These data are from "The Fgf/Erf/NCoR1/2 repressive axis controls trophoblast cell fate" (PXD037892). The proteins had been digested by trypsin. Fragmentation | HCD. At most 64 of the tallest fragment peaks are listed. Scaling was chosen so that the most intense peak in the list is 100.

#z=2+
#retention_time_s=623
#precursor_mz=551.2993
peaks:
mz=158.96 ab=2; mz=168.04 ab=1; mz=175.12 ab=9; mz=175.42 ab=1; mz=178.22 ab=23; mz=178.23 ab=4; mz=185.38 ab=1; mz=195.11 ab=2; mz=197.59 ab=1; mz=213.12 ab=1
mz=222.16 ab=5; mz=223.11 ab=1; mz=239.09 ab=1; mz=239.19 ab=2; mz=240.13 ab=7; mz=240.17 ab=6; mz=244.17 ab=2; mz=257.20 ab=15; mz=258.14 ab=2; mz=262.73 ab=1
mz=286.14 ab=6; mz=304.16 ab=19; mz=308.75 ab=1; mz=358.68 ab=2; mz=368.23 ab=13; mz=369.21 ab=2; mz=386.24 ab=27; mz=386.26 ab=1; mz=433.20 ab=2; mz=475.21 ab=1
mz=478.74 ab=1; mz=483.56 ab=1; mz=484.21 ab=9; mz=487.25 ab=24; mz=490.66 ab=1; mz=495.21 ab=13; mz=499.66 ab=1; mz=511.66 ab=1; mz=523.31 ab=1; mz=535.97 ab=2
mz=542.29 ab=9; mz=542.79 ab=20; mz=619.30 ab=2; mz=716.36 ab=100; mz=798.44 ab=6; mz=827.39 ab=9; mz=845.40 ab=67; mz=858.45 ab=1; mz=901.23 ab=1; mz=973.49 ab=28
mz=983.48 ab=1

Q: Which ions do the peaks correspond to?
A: y1 at 175.12, y2 at 304.16, y3 at 433.20, y5 at 619.30, y6 at 716.36, y6++ at 358.68, y7 at 845.40, y8 at 973.49, y8++ at 487.25, b2 at 257.20, b3 at 386.24, b7 at 798.44, y7-H2O at 827.39, y8-NH3++ at 478.74, b2-H2O at 239.19, b2-NH3 at 240.17, b3-H2O at 368.23, b3-NH3 at 369.21, precursor-H2O++ at 542.29, precursor-NH3++ at 542.79, int. KE-H2O at 240.13, int. KE at 258.14

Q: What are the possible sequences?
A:
* KKEPSVEER - 99%

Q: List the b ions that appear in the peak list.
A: b2, b3 and b7.